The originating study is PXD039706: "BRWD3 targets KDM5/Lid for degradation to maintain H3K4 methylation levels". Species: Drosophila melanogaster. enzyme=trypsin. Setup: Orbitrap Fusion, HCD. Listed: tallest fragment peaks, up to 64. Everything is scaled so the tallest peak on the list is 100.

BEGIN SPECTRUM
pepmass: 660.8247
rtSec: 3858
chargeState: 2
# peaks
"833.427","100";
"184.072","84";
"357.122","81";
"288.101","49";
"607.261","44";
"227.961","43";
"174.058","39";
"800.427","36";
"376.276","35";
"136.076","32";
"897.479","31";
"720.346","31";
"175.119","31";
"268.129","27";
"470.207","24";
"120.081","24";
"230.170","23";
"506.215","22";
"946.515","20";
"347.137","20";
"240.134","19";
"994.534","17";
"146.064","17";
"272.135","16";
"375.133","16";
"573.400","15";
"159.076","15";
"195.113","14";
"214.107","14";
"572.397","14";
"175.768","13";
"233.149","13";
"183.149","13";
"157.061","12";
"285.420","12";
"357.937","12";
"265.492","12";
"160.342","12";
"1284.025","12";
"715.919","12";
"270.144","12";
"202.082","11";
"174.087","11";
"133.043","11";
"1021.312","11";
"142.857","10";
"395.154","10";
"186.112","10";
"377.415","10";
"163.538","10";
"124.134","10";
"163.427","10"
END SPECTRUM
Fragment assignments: 833.427 = y7 | 184.072 = int NS-H2O | 357.122 = b3-H2O | 288.101 = b2 | 607.261 = y5 | 174.058 = b1 | 720.346 = y6 | 175.119 = y1 | 470.207 = b4-H2O | 506.215 = y4 | 946.515 = y8 | 347.137 = a3 | 146.064 = a1 | 272.135 = y2-NH3 | 375.133 = b3 | 159.076 = int TG | 202.082 = int NS | 174.087 = int NS-CO | 133.043 = imm. C(cam)
Sequence: [+42.0106]-MNSILITGC[+57.0215]NR
How sure: firm, 99%
Close rivals: nothing close
Calculated monoisotopic mass: 1319.6326 Da
Share of listed intensity explained: 53%
Taxon: Drosophila melanogaster
Observed mass: 1319.635 Da